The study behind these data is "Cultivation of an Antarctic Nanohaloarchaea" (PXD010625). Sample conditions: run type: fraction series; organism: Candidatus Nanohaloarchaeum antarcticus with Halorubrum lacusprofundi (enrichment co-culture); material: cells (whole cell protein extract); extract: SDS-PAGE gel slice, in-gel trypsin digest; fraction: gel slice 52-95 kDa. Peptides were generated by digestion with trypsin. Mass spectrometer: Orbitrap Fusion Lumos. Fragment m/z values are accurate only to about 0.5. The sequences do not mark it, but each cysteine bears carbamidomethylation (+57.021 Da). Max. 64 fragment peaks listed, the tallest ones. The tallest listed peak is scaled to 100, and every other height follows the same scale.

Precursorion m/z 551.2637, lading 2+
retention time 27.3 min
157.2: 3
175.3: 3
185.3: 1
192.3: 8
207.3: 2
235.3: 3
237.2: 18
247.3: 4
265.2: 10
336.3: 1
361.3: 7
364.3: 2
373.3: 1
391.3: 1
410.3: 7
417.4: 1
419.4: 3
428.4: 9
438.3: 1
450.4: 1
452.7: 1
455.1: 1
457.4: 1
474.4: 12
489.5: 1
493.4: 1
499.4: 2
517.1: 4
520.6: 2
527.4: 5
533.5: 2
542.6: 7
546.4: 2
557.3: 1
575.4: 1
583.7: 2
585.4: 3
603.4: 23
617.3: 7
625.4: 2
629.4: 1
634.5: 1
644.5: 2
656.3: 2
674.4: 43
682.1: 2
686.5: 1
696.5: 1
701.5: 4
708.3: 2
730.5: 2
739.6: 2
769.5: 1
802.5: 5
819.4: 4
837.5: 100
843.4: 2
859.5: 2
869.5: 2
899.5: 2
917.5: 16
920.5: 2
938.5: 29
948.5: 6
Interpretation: YTYAELGER
Confidence: firm
Modified residues: none
Elemental formula: C49H72N12O17
Monoisotopic mass: 1100.5138 Da
Precursor mass error: -0.9 ppm
Share of listed intensity explained: 70%
Bonds covered: 7 of 8
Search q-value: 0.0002
Precursor neutral mass: 1100.513 Da
Order taken from the database: G7-E8
Annotation: 157.2 [y1-H2O], 175.3 [y1], 237.2 [a2], 247.3 [b2-H2O], 265.2 [b2], 361.3 [y3], 410.3 [b3-H2O], 419.4 [y7++], 428.4 [b3], 474.4 [y4], 585.4 [y5-H2O], 603.4 [y5], 674.4 [y6], 819.4 [y7-H2O], 837.5 [y7], 899.5 [a8], 920.5 [y8-H2O], 938.5 [y8]